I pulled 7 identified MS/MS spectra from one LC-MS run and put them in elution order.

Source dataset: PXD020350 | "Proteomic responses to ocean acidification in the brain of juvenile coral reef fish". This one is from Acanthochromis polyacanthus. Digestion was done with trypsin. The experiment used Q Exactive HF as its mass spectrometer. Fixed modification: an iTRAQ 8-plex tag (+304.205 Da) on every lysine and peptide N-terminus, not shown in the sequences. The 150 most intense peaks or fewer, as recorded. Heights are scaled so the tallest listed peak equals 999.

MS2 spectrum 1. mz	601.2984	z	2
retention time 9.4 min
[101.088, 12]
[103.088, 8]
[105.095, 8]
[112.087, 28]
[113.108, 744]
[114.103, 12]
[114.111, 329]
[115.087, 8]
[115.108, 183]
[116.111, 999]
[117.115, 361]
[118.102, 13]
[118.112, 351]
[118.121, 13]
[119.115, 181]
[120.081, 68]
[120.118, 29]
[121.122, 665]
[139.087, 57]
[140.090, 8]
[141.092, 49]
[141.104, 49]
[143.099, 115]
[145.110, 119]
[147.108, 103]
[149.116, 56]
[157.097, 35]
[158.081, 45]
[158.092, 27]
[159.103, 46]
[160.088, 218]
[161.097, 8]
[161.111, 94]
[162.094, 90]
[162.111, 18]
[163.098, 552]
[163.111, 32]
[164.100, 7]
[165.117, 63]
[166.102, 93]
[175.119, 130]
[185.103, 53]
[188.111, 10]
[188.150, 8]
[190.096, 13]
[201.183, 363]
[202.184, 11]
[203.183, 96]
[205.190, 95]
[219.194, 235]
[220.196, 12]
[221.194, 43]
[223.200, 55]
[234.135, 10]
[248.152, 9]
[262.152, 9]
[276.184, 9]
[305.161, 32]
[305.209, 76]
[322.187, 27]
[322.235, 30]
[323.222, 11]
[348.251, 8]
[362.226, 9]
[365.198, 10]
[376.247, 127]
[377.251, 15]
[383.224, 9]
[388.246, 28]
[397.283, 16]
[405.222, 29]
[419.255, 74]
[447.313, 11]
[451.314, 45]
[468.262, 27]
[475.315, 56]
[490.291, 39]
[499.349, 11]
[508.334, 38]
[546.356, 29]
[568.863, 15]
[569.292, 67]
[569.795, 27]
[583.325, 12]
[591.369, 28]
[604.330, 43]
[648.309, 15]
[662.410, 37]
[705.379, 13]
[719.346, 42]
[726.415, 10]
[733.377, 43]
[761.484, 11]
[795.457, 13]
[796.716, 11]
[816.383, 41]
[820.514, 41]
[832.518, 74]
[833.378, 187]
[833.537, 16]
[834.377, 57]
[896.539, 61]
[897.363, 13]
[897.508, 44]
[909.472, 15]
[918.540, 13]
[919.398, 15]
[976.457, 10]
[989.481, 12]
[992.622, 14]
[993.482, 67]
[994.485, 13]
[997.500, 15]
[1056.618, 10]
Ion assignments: y1 at 175.12; y2 at 322.19; b1 at 419.26; b2 at 490.29; b3 at 604.33; b4 at 733.38; y1-NH3 at 158.09; y2-NH3 at 305.16; y3-CH4SO at 405.22; y5-CH4SO at 648.31; y6-CH4SO at 719.35; a4 at 705.38; imm(R-NH3) at 112.09; tag ion at 305.21; reporter ion at 113.11; reporter ion at 114.10; reporter ion at 114.11; reporter ion at 115.11; reporter ion at 116.11; reporter ion at 117.12; reporter ion at 118.10; reporter ion at 118.11; reporter ion at 118.12; reporter ion at 119.12; reporter ion at 120.12; reporter ion at 121.12
Candidates, best first:
1. NANEM(+15.99)FR (0.90)
PTMs: oxidation on M5
Chemical formula: C43[13C]7H80N15[15N]O16S
Cleavages seen: 6 of 6

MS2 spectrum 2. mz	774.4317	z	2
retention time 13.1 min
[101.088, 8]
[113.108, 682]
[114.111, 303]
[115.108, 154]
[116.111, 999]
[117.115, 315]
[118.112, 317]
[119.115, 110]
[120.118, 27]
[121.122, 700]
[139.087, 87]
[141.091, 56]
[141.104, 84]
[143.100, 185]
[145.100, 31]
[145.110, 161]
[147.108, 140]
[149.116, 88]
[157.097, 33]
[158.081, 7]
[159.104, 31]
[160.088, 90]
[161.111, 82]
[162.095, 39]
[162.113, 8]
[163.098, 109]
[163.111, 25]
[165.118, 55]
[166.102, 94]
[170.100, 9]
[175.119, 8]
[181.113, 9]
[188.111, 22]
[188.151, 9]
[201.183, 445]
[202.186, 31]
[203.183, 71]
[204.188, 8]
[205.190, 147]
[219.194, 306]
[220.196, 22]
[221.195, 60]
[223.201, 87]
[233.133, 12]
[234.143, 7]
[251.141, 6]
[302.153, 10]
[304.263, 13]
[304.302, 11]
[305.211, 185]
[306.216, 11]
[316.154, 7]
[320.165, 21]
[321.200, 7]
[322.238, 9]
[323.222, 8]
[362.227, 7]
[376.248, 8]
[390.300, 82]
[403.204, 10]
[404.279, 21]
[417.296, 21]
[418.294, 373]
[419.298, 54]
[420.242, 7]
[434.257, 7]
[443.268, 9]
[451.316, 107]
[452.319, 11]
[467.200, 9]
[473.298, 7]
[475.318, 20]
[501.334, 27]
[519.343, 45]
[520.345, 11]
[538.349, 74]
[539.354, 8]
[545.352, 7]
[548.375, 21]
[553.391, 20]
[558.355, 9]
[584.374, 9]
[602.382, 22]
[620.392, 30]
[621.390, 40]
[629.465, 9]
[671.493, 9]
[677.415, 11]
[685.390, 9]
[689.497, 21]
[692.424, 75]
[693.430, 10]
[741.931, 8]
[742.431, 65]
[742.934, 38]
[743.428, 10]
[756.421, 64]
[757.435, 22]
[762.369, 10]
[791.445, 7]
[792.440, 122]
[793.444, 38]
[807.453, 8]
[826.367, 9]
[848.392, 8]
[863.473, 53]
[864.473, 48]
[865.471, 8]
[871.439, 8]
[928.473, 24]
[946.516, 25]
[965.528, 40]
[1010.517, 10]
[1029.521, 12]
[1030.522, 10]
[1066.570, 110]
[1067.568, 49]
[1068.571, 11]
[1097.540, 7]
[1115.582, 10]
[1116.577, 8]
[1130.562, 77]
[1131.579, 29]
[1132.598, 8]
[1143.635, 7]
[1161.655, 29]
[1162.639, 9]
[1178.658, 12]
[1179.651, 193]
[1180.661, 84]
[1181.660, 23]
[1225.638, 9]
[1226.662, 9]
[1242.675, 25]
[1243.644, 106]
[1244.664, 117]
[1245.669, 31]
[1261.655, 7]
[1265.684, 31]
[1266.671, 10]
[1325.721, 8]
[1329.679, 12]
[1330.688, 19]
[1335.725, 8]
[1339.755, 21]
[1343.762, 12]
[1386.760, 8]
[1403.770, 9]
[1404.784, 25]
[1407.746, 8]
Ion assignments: y1 at 451.32; y2 at 538.35; y3 at 685.39; y4 at 756.42; y5 at 871.44; y6 at 928.47; y7 at 1029.52; y8 at 1130.56; b1 at 418.29; b2 at 519.34; b3 at 620.39; b4 at 677.42; b5 at 792.44; b6 at 863.47; b7 at 1010.52; b8 at 1097.54; y3-CH4SO at 621.39; y4-CH4SO at 692.42; y5-CH4SO at 807.45; y6-CH4SO at 864.47; y8-CH4SO at 1066.57; b2-H2O at 501.33; b3-H2O at 602.38; b7-CH4SO at 946.52; a1 at 390.30; prec-CH4SO++ at 742.43; tag ion at 305.21; reporter ion at 113.11; reporter ion at 114.11; reporter ion at 115.11; reporter ion at 116.11; reporter ion at 117.12; reporter ion at 118.11; reporter ion at 119.12; reporter ion at 120.12; reporter ion at 121.12; tag ion 13C at 306.22; b1 13C at 419.30; y1 13C at 452.32; b2 13C at 520.35; y2 13C at 539.35; y4-CH4SO 13C at 693.43; prec-CH4SO++ 13C at 742.93; b5 13C at 793.44; y6-CH4SO 13C at 865.47; y7 13C at 1030.52; y8-CH4SO 13C at 1067.57; y8-CH4SO 13C2 at 1068.57
Candidates, best first:
1. ITTGDAM(+15.99)SK (0.99)
PTMs: oxidation on M7
Chemical formula: C51[13C]14H114N16[15N]2O22S
Cleavages seen: 8 of 8

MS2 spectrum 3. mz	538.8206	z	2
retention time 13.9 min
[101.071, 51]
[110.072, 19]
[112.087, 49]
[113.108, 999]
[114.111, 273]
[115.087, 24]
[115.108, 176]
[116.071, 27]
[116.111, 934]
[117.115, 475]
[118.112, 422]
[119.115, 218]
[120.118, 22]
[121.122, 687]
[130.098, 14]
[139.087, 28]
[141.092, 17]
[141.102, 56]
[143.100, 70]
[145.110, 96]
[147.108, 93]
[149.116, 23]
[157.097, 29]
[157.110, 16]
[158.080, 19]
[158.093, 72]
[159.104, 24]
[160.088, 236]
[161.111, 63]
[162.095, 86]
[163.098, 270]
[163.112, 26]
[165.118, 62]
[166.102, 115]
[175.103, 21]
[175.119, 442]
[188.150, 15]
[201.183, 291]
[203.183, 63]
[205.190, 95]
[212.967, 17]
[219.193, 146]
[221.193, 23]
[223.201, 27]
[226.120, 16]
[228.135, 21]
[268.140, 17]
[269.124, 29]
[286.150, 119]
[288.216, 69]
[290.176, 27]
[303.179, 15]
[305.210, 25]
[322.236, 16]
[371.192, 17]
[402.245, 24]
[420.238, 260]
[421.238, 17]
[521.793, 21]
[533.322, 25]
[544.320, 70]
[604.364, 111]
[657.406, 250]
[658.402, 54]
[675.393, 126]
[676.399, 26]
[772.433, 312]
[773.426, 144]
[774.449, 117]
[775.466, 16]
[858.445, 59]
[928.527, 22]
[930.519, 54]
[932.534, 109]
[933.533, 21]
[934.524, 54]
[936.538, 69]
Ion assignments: y1 at 175.12; y2 at 303.18; y3 at 402.25; y5 at 544.32; y6 at 657.41; b1 at 420.24; b2 at 533.32; b3 at 604.36; b4 at 675.39; y1-H2O at 157.11; y1-NH3 at 158.09; y2-NH3 at 286.15; imm(Q) at 101.07; imm(R-NH3) at 112.09; reporter ion at 113.11; reporter ion at 114.11; reporter ion at 115.11; reporter ion at 116.11; reporter ion at 117.12; reporter ion at 118.11; reporter ion at 119.12; reporter ion at 120.12; reporter ion at 121.12; b1 13C at 421.24; b4 13C at 676.40
Candidates, best first:
1. DLAAVQR (0.99)
PTMs: only the fixed ones
Chemical formula: C39[13C]7H81N14[15N]O14
Cleavages seen: 6 of 6

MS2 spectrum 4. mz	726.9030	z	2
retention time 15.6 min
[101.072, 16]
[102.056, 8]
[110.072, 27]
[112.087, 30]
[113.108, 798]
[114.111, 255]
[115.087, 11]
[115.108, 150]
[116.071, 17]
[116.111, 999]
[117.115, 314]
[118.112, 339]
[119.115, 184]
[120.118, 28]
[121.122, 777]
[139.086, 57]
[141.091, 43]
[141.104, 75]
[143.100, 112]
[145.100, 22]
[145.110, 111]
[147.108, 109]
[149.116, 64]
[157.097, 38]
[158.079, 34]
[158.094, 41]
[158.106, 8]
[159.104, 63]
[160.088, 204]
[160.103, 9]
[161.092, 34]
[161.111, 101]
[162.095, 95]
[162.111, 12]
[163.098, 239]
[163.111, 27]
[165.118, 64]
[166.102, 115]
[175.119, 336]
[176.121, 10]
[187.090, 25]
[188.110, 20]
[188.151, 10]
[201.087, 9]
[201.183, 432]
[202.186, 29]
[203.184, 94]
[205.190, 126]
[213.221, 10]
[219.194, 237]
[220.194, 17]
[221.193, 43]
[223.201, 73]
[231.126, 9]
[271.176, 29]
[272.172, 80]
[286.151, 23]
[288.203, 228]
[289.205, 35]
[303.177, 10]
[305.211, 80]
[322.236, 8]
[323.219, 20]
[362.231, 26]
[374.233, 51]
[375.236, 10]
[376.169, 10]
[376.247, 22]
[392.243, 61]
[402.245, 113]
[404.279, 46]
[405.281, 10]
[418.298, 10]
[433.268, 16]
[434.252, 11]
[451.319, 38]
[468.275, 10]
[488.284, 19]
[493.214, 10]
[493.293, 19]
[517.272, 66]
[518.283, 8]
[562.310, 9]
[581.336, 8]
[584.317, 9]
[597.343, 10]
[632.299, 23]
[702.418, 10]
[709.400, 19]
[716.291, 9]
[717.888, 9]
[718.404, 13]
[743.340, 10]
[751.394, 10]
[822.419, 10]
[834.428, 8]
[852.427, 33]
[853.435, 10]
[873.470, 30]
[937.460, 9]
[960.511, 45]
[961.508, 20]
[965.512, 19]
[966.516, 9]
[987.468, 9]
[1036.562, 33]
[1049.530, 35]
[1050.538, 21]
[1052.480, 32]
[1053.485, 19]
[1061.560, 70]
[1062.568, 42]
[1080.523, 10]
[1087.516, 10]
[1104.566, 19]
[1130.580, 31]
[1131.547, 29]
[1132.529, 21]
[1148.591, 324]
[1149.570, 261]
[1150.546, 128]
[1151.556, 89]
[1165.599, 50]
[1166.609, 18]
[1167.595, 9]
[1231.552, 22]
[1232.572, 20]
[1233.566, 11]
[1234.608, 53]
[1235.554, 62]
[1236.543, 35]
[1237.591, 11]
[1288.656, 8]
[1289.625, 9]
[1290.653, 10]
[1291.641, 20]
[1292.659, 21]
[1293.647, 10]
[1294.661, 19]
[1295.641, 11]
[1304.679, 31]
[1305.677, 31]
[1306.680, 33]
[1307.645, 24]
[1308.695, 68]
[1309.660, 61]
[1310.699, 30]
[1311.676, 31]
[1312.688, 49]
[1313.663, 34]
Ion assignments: y1 at 175.12; y2 at 288.20; y4 at 488.28; y6 at 702.42; y8 at 873.47; y9 at 960.51; y10 at 1061.56; b1 at 392.24; b2 at 493.29; b5 at 751.39; b6 at 852.43; b7 at 965.51; b8 at 1036.56; b9 at 1165.60; y1-NH3 at 158.09; y2-NH3 at 271.18; b3-H2O at 562.31; b6-H2O at 834.43; b9-NH3 at 1148.59; prec-H2O++ at 717.89; imm(E) at 102.06; imm(R-NH3) at 112.09; tag ion at 305.21; reporter ion at 113.11; reporter ion at 114.11; reporter ion at 115.11; reporter ion at 116.11; reporter ion at 117.12; reporter ion at 118.11; reporter ion at 119.12; reporter ion at 120.12; reporter ion at 121.12; y1 13C at 176.12; y2 13C at 289.21; b6 13C at 853.44; y9 13C at 961.51; b7 13C at 966.52; y10 13C at 1062.57; b9 13C at 1166.61
Candidates, best first:
1. STSGNTIAEIR (0.99)
PTMs: only the fixed ones
Chemical formula: C53[13C]7H105N18[15N]O22
Cleavages seen: 9 of 10

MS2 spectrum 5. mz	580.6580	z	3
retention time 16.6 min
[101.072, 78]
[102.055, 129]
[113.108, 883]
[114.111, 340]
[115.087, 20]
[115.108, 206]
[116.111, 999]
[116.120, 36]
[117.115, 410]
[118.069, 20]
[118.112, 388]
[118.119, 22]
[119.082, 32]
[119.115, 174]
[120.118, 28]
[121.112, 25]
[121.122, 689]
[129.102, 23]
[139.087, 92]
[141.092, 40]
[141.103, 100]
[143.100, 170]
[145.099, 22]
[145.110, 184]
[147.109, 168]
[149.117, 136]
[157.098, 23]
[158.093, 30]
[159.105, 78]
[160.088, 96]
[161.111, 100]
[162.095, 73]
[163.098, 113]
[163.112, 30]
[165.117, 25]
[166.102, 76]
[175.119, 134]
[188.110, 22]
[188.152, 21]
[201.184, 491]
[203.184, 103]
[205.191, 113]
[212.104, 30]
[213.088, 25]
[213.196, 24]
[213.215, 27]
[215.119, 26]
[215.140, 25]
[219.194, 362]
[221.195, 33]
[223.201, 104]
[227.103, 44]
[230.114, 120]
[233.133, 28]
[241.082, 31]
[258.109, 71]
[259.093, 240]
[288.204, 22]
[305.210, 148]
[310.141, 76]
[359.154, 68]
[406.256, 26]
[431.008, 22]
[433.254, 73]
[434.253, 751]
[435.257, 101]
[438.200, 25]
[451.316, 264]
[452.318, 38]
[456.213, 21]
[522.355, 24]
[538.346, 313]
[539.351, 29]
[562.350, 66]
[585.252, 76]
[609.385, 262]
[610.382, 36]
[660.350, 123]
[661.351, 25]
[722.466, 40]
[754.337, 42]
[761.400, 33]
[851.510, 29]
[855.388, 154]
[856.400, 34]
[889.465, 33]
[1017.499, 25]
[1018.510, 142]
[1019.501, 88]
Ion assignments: y1 at 451.32; y2 at 538.35; y3 at 609.39; y4 at 722.47; y5 at 851.51; b1 at 434.25; b3 at 660.35; b4 at 761.40; b5 at 889.47; b6 at 1018.51; a1 at 406.26; ETQ internal at 359.15; PETQE internal at 585.25; imm(Q) at 101.07; imm(E) at 102.06; tag ion at 305.21; reporter ion at 113.11; reporter ion at 114.11; reporter ion at 115.11; reporter ion at 116.11; reporter ion at 116.12; reporter ion at 117.12; reporter ion at 118.11; reporter ion at 118.12; reporter ion at 119.12; reporter ion at 120.12; reporter ion at 121.11; reporter ion at 121.12; b1 13C at 435.26; y1 13C at 452.32; y2 13C at 539.35; b3 13C at 661.35
Candidates, best first:
1. EPETQELASK (0.99)
PTMs: only the fixed ones
Chemical formula: C61[13C]14H126N18[15N]2O26
Cleavages seen: 8 of 9

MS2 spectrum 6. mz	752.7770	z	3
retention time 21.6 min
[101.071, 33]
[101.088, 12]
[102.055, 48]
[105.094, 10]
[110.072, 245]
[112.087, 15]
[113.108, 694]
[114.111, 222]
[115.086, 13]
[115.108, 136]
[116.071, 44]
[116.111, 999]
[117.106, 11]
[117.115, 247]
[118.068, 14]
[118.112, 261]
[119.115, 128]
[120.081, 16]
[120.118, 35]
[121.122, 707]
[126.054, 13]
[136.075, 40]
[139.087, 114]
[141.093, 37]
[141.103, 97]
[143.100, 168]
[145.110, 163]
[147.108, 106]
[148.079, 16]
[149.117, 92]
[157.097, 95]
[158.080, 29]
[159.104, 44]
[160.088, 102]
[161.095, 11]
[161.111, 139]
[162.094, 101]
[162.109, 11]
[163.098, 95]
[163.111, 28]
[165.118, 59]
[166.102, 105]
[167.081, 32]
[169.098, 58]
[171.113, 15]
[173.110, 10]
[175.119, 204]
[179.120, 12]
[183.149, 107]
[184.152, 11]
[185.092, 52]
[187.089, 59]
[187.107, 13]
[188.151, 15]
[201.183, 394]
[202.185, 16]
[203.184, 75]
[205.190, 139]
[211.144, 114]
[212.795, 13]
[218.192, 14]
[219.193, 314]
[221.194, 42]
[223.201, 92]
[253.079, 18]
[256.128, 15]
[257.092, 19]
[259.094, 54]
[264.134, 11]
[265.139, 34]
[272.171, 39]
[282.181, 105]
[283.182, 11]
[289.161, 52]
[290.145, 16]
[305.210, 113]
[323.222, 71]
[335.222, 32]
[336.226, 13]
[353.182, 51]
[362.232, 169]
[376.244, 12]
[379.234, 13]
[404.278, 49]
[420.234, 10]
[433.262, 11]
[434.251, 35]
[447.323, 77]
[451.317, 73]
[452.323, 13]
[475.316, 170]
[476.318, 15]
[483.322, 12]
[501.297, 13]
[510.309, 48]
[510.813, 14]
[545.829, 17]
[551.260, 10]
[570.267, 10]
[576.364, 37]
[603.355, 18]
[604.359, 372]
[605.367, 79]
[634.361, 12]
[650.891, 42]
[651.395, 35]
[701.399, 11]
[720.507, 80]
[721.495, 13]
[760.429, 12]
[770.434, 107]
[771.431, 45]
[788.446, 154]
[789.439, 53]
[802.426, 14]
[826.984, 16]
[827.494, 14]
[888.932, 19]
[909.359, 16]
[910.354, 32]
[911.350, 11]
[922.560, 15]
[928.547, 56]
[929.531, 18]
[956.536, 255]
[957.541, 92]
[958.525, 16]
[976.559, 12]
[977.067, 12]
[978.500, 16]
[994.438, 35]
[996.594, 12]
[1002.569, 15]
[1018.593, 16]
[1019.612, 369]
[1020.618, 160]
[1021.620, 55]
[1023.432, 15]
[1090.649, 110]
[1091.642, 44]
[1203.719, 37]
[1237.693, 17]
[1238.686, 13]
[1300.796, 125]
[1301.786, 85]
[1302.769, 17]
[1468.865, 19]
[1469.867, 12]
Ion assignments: y1 at 175.12; y3 at 720.51; y5 at 922.56; y6 at 1019.61; y6++ at 510.31; y7 at 1090.65; y7++ at 545.83; y8 at 1203.72; y9 at 1300.80; y9++ at 650.89; y11 at 1468.87; y13++ at 826.98; b1 at 362.23; b2 at 475.32; b3 at 604.36; b4 at 701.40; b5 at 788.45; b7 at 956.54; b10 at 1237.69; y6-NH3 at 1002.57; y6-H2O++ at 501.30; b5-H2O at 770.43; a2 at 447.32; a3 at 576.36; SPA internal at 256.13; APL internal at 282.18; PSPA internal at 353.18; PAPL internal at 379.23; imm(E) at 102.06; imm(R-NH3) at 112.09; tag ion at 305.21; reporter ion at 113.11; reporter ion at 114.11; reporter ion at 115.11; reporter ion at 116.11; reporter ion at 117.11; reporter ion at 117.12; reporter ion at 118.11; reporter ion at 119.12; reporter ion at 120.12; reporter ion at 121.12; APL internal 13C at 283.18; b2 13C at 476.32; y6++ 13C at 510.81; b3 13C at 605.37; y9++ 13C at 651.40; b5-H2O 13C at 771.43; b7 13C at 957.54; y6 13C at 1020.62; y6 13C2 at 1021.62; b10 13C at 1238.69; y11 13C at 1469.87
Candidates, best first:
1. GIEPSPAPLAPSDIKR (0.99)
PTMs: only the fixed ones
Chemical formula: C87[13C]14H170N26[15N]2O29
Cleavages seen: 12 of 15

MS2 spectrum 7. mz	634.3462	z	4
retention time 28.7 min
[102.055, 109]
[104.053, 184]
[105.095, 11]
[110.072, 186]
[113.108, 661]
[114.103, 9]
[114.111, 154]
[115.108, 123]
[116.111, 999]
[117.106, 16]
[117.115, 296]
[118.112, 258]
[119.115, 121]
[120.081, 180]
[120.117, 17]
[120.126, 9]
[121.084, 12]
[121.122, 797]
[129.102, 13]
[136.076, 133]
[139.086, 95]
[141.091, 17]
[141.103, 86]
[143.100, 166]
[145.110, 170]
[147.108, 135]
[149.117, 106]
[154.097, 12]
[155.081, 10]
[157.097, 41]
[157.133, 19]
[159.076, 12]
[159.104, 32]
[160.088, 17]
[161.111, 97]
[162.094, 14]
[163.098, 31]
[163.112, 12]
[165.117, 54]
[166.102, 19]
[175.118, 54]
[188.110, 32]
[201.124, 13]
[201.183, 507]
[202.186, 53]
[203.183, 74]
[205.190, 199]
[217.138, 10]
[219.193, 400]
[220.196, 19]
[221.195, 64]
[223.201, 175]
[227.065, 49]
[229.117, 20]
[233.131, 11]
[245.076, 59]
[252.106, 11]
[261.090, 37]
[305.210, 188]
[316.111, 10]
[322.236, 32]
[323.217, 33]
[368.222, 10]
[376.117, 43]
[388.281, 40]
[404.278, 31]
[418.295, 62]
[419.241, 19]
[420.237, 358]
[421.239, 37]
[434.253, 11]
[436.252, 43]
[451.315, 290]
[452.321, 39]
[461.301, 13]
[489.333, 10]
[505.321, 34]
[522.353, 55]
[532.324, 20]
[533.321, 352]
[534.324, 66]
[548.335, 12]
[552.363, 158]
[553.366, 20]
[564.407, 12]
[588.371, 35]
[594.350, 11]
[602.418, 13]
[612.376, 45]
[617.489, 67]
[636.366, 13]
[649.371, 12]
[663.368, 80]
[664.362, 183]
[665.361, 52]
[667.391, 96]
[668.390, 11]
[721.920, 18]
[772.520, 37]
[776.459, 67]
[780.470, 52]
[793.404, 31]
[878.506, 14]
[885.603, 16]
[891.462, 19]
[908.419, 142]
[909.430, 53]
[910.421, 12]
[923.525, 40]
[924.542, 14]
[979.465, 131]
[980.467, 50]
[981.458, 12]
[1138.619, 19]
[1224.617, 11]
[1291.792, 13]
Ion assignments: y1 at 451.32; y2 at 552.36; y3 at 667.39; y4 at 780.47; y7++ at 721.92; b1 at 420.24; b2 at 533.32; b3 at 664.36; b4 at 793.40; b5 at 908.42; b6 at 979.47; y3-H2O at 649.37; a2 at 505.32; a3 at 636.37; EDA internal at 316.11; MED internal at 376.12; imm(E) at 102.06; imm(M) at 104.05; tag ion at 305.21; reporter ion at 113.11; reporter ion at 114.10; reporter ion at 114.11; reporter ion at 115.11; reporter ion at 116.11; reporter ion at 117.11; reporter ion at 117.12; reporter ion at 118.11; reporter ion at 119.12; reporter ion at 120.12; reporter ion at 121.12; b1 13C at 421.24; y1 13C at 452.32; b2 13C at 534.32; y2 13C at 553.37; b3 13C at 665.36; y3 13C at 668.39; b5 13C at 909.43; b6 13C at 980.47
Candidates, best first:
1. DIMEDAIDDKLDTK (0.99)
PTMs: only the fixed ones
Chemical formula: C88[13C]21H184N25[15N]3O37S
Cleavages seen: 11 of 13